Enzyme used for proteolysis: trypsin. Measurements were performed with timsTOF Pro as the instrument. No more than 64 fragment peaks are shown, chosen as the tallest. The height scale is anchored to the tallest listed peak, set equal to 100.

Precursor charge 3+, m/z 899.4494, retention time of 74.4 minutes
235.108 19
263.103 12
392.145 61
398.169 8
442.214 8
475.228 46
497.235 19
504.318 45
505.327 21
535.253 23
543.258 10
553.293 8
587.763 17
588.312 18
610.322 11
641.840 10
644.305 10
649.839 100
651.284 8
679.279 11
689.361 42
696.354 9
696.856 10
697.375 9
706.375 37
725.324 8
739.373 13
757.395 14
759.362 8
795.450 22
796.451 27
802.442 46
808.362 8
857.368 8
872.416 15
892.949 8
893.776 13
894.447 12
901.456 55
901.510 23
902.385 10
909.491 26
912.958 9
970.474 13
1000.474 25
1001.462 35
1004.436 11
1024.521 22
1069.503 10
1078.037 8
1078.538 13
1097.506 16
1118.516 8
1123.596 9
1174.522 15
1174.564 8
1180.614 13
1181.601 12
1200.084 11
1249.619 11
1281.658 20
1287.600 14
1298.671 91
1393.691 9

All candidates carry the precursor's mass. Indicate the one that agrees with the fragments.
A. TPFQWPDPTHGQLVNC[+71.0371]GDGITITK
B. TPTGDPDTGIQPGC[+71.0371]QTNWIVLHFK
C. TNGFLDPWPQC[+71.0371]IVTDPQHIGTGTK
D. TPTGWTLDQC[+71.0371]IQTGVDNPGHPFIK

Which one? D, TPTGWTLDQC[+71.0371]IQTGVDNPGHPFIK. b and y ion matches: 3 for A, 1 for B, 0 for C and 17 for D.

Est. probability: 0.95
Interpreted peaks: 504.32 [y4]; 909.49 [y8]; 1000.47 [b9]; 795.45 [y7]; 1024.52 [y9]; 1281.66 [y12]; 872.42 [b8]; 1174.52 [b10]; 757.40 [b7]; 1287.60 [b11]; 893.78 [prec-NH3+++]; 739.37 [b7-H2O]; 970.47 [y17++]; 1180.61 [y11]; 1249.62 [y22++]; 696.86 [y13-NH3++]; 543.26 [b5]; 644.31 [b6]; 912.96 [y16++]; 1123.60 [y10]; 696.35 [y13-H2O++]; 553.29 [y10-H2O++]